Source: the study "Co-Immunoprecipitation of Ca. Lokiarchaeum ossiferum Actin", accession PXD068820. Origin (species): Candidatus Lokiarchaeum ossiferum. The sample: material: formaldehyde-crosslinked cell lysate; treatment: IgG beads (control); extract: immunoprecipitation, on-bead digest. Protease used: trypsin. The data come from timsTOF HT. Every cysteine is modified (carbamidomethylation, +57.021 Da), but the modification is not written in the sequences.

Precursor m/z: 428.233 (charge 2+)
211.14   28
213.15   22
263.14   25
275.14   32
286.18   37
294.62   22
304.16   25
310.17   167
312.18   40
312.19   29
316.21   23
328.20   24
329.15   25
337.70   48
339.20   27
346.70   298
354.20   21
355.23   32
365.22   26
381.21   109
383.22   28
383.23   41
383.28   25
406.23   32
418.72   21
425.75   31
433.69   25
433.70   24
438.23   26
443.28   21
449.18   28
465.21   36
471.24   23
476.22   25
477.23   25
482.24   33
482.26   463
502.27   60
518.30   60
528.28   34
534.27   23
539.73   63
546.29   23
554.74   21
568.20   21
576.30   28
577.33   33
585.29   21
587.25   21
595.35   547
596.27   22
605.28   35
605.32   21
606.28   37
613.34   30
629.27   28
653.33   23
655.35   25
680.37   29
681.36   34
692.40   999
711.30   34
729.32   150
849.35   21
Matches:
1. YPITAYK (prob. 0.98)
Mods: none | Formula: C42H62N8O11 | Calculated mass: 854.4538 Da | Backbone bonds with an ion: 5 of 6 | From protein: DUF11 domain-containing protein (NEF87_004105, A0ABY6HWE5) | Order not shown by the fragments: Y6-K7
Interpreted peaks:
692.40: y6
595.35: y5
482.26: y4
346.70: y6^2
310.17: y2
381.21: y3
518.30: a5
337.70: y6-H2O^2
383.23: int. PITA
286.18: int. ITA
528.28: b5-H2O
577.33: y5-H2O
211.14: int. PI
546.29: b5